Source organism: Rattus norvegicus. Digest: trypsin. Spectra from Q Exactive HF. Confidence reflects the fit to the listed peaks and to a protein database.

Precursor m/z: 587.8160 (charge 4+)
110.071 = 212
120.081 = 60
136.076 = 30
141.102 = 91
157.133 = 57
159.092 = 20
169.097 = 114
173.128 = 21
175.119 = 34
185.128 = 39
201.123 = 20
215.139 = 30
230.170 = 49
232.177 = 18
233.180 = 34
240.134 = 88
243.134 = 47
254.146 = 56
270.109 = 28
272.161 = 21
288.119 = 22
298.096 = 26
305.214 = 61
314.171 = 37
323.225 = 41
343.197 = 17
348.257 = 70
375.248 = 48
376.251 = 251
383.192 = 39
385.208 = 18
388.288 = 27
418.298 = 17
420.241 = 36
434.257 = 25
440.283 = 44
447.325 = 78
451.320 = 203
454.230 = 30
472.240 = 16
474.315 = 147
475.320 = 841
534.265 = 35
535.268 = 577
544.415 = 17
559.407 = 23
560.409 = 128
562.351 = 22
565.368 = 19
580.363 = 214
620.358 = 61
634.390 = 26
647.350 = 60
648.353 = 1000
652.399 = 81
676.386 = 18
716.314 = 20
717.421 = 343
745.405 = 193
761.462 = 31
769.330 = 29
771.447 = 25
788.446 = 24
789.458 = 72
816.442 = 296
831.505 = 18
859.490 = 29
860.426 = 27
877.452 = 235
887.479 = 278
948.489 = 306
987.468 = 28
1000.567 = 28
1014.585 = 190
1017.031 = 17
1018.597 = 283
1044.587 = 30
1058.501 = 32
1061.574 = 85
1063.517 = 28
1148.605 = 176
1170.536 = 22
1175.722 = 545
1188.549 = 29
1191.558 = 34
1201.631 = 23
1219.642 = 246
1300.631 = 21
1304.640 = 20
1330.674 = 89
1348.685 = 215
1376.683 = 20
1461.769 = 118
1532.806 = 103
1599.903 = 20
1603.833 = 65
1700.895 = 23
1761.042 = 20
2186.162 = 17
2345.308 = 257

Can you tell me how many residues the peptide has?
The peptide is 16 residues long.

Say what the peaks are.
[(451.320, "y1"), (580.363, "y2"), (717.421, "y3"), (877.452, "y4"), (948.489, "y5"), (1061.574, "y6"), (1148.605, "y7"), (1219.642, "y8"), (1348.685, "y9"), (1461.769, "y10"), (1532.806, "y11"), (1603.833, "y12"), (1700.895, "y13"), (420.241, "b1"), (535.268, "b2"), (648.353, "b3"), (745.405, "b4"), (816.442, "b5"), (887.479, "b6"), (1000.567, "b7"), (562.351, "y2-H2O"), (860.426, "y4-NH3"), (1201.631, "y8-H2O"), (1330.674, "y9-H2O"), (620.358, "a3"), (788.446, "a5"), (859.490, "a6"), (141.102, "int PA-CO"), (157.133, "int AL-CO"), (169.097, "int PA"), (173.128, "int SI-CO"), (185.128, "int AL"), (201.123, "int SI"), (215.139, "int LE-CO"), (240.134, "int PAA"), (243.134, "int LE"), (270.109, "int EAS-H2O"), (272.161, "int ASI"), (288.119, "int EAS"), (298.096, "int C(cam)H"), (314.171, "int ALE"), (343.197, "int ASIA"), (385.208, "int AALE"), (110.071, "immonium H"), (305.214, "whole tag")]

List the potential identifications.
(tmtpro)-DDLPAALEASIAC(cam)HEK(tmtpro)
Reliability: 0.99

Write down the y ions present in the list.
y1, y2, y3, y4, y5, y6, y7, y8, y9, y10, y11, y12 and y13.